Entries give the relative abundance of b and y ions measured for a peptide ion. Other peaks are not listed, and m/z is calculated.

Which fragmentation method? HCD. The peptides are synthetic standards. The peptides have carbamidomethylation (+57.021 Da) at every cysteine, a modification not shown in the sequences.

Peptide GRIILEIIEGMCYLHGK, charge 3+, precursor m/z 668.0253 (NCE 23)
147.113	56 <y1>
204.134	318 <y2>
341.193	210 <y3>
341.716	29 <b6^2>
389.189	44 <y6^2>
398.258	269 <b7^2>
454.277	105 <y4>
454.710	126 <y7^2>
454.800	324 <b8^2>
483.220	339 <y8^2>
519.321	197 <b9^2>
547.742	380 <y9^2>
547.832	198 <b10^2>
604.284	365 <y10^2>
617.341	131 <y5>
660.826	136 <y11^2>
682.425	465 <b6>
693.368	36 <b12^2>
774.899	117 <b13^2>
777.371	356 <y6>
795.509	999 <b7>
899.971	385 <b15^2>
908.412	176 <y7>
908.593	287 <b8>
965.433	651 <y8>
1037.635	177 <b9>
1207.560	109 <y10>

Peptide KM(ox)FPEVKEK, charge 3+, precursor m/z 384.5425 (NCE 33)
147.113	449 <y1>
202.629	30 <y3^2>
252.163	403 <y4^2>
276.155	684 <y2>
325.154	19 <b5^2>
365.211	632 <y6^2>
404.250	963 <y3>
423.206	999 <b3>
438.745	84 <y7^2>
503.319	530 <y4>
520.259	118 <b4>
632.361	227 <y5>
649.301	189 <b5>
729.414	516 <y6>
748.370	40 <b6>

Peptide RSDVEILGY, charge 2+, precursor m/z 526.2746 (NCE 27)
182.081	661 <y1>
239.103	999 <y2>
244.140	3 <b2>
294.143	27 <b5^2>
350.685	78 <b6^2>
352.187	165 <y3>
359.167	26 <b3>
407.227	60 <b7^2>
435.738	22 <b8^2>
458.236	37 <b4>
465.271	12 <y4>
587.278	356 <b5>
594.313	2 <y5>
700.362	803 <b6>
813.446	752 <b7>
870.468	365 <b8>

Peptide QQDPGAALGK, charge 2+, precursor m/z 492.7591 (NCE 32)
147.113	135 <y1>
204.134	409 <y2>
257.124	62 <b2>
307.187	526 <y7^2>
317.218	227 <y3>
364.701	53 <y8^2>
372.151	22 <b3>
388.255	232 <y4>
459.293	90 <y5>
516.314	253 <y6>
597.263	12 <b6>
613.367	999 <y7>
668.300	23 <b7>
728.394	251 <y8>
838.405	23 <b9>
856.452	15 <y9>

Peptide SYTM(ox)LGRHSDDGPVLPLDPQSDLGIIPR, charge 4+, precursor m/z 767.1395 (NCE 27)
175.119	29 <y1>
251.103	6 <b2>
272.172	247 <y2>
334.726	10 <y6^2>
352.150	4 <b3>
385.256	206 <y3>
478.542	7 <b13^3>
498.340	79 <y4>
499.186	7 <b4>
499.785	13 <y9^2>
548.311	952 <y10^2>
555.361	487 <y5>
581.610	6 <b16^3>
582.759	10 <b10^2>
605.825	60 <y11^2>
612.270	6 <b5>
640.272	36 <b11^2>
662.367	7 <y12^2>
668.445	144 <y6>
668.783	91 <b12^2>
669.291	82 <b6>
689.998	21 <b19^3>
710.893	105 <y13^2>
717.309	97 <b13^2>
732.685	5 <b20^3>
761.695	33 <b21^3>
766.844	642 <b14^2>
783.472	130 <y7>
823.386	999 <b15^2>
825.392	21 <b7>
870.504	299 <y8>
871.912	30 <b16^2>
928.454	110 <b17^2>
962.451	11 <b8>
985.967	541 <b18^2>
998.563	49 <y9>
1034.494	18 <b19^2>
1095.616	151 <y10>
1098.523	19 <b20^2>
1199.553	43 <b22^2>
1210.643	42 <y11>
1279.537	31 <b11>
1284.605	26 <b24^2>
1323.727	8 <y12>
1336.559	8 <b12>
1341.147	9 <b25^2>
1532.680	13 <b14>

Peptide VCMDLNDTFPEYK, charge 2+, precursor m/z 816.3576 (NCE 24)
147.113	74 <y1>
260.106	938 <b2>
310.176	196 <y2>
391.147	86 <b3>
439.219	45 <y3>
506.174	199 <b4>
507.232	11 <y8^2>
536.271	999 <y4>
619.258	73 <b5>
683.340	162 <y5>
686.808	33 <y11^2>
733.301	53 <b6>
766.823	302 <y12^2>
784.388	151 <y6>
848.328	37 <b7>
899.415	214 <y7>
949.375	26 <b8>
1013.457	491 <y8>
1096.444	88 <b9>
1126.542	267 <y9>
1241.568	488 <y10>
1322.539	10 <b11>
1372.609	858 <y11>
1485.603	13 <b12>
1532.640	40 <y12>

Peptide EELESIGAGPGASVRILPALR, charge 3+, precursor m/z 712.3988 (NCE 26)
175.119	13 <y1>
259.092	107 <b2>
372.177	46 <b3>
419.785	2 <y7^2>
456.293	6 <y4>
469.319	4 <y8^2>
501.219	33 <b4>
512.835	12 <y9^2>
548.353	4 <y10^2>
569.377	2 <y5>
576.864	5 <y11^2>
588.251	23 <b5>
625.391	75 <y12^2>
653.901	266 <y13^2>
682.461	1 <y6>
689.420	129 <y14^2>
701.335	13 <b6>
717.931	999 <y15^2>
758.357	6 <b7>
774.473	197 <y16^2>
817.989	343 <y17^2>
829.394	4 <b8>
882.510	168 <y18^2>
886.415	2 <b9>
939.052	77 <y19^2>
1003.573	2 <y20^2>

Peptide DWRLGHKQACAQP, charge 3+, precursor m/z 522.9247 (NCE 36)
116.071	999 <y1>
244.129	8 <y2>
302.114	30 <b2>
383.193	29 <b6^2>
447.241	72 <b7^2>
458.215	119 <b3>
511.270	149 <b8^2>
546.789	144 <b9^2>
571.299	60 <b4>
626.804	126 <b10^2>
628.320	71 <b5>
662.322	150 <b11^2>
726.352	68 <b12^2>
765.379	205 <b6>
893.474	57 <b7>
1021.533	27 <b8>
1092.570	16 <b9>

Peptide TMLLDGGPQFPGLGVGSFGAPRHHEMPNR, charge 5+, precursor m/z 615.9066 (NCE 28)
175.119	69 <y1>
233.095	265 <b2>
346.180	142 <b3>
386.215	52 <y3>
392.182	63 <y6^2>
459.264	42 <b4>
512.581	48 <y13^3>
517.255	102 <y4>
531.588	107 <y14^3>
564.611	37 <y15^3>
574.291	68 <b5>
583.618	91 <y16^3>
587.288	163 <y9^2>
621.313	92 <y17^3>
622.807	29 <y10^2>
640.320	110 <y18^3>
646.298	51 <y5>
651.318	353 <y11^2>
672.671	999 <y19^3>
688.333	127 <b7>
721.694	83 <y20^3>
724.852	165 <y12^2>
764.380	25 <y21^3>
768.368	185 <y13^2>
796.879	878 <y14^2>
846.413	163 <y15^2>
874.924	469 <y16^2>
913.445	136 <b9>
931.466	119 <y17^2>
959.976	191 <y18^2>
1008.503	94 <y19^2>
1060.513	59 <b10>

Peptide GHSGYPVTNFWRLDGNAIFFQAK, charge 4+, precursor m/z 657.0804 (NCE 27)
147.113	157 <y1>
195.088	74 <b2>
300.132	291 <b6^2>
346.208	64 <y3>
377.218	74 <y6^2>
400.190	82 <b8^2>
493.277	144 <y4>
502.204	352 <b5>
624.964	77 <b17^3>
640.345	999 <y5>
643.332	124 <y16^3>
698.326	228 <b7>
701.836	72 <b12^2>
753.429	182 <y6>
758.378	77 <b13^2>
782.067	69 <y20^3>
783.415	192 <y13^2>
844.402	110 <b15^2>
856.764	90 <y22^3>
856.949	127 <y14^2>
901.424	219 <b16^2>
913.970	236 <y15^2>
936.942	398 <b17^2>
964.494	256 <y16^2>

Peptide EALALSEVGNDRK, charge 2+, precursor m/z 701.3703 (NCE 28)
147.113	116 <y1>
201.087	343 <b2>
303.214	260 <y2>
314.171	327 <b3>
385.208	506 <b4>
509.270	176 <y9^2>
544.788	225 <y10^2>
589.305	418 <y5>
601.330	412 <y11^2>
636.849	115 <y12^2>
688.374	269 <y6>
813.435	129 <b8>
817.416	310 <y7>
904.448	999 <y8>
1017.532	613 <y9>
1088.569	321 <y10>

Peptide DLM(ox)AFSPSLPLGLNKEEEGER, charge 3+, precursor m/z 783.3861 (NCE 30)
175.119	77 <y1>
229.118	210 <b2>
310.138	14 <y5^2>
361.183	85 <y3>
376.154	726 <b3>
438.707	10 <y7^2>
447.191	340 <b4>
490.226	76 <y4>
495.728	23 <y8^2>
552.270	13 <y9^2>
580.781	74 <y10^2>
594.259	69 <b5>
619.268	50 <y5>
637.323	24 <y11^2>
681.291	36 <b6>
685.849	884 <y12^2>
742.391	184 <y13^2>
748.311	85 <y6>
785.907	80 <y14^2>
834.434	999 <y15^2>
876.406	47 <y7>
877.950	875 <y16^2>
951.484	347 <y17^2>
987.002	399 <y18^2>
990.449	125 <y8>
1060.520	59 <y19^2>
1103.533	43 <y9>
1160.554	152 <y10>
1273.638	48 <y11>
1370.691	579 <y12>
1483.775	13 <y13>
1570.807	23 <y14>
1667.860	18 <y15>

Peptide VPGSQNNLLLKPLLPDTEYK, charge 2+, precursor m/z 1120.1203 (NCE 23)
310.176	74 <y2>
540.266	233 <y4>
697.326	40 <b7>
752.346	600 <y6>
810.410	131 <b8>
865.430	139 <y7>
923.495	231 <b9>
950.033	47 <y16^2>
965.536	262 <b18^2>
1022.060	489 <y18^2>
1036.579	413 <b10>
1047.068	233 <b19^2>
1070.586	525 <y19^2>
1075.567	999 <y9>
1164.674	552 <b11>
1203.662	319 <y10>
1316.746	176 <y11>
1374.810	83 <b13>
1429.830	78 <y12>
1487.894	321 <b14>
1699.974	97 <b16>

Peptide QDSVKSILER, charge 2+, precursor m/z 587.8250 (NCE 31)
175.119	343 <y1>
244.093	184 <b2>
304.162	65 <y2>
331.125	142 <b3>
373.232	184 <y6^2>
417.246	169 <y3>
422.766	41 <y7^2>
430.193	21 <b4>
466.282	346 <y8^2>
523.796	208 <y9^2>
530.330	178 <y4>
617.362	999 <y5>
745.457	791 <y6>
844.525	181 <y7>
931.557	356 <y8>
1046.584	96 <y9>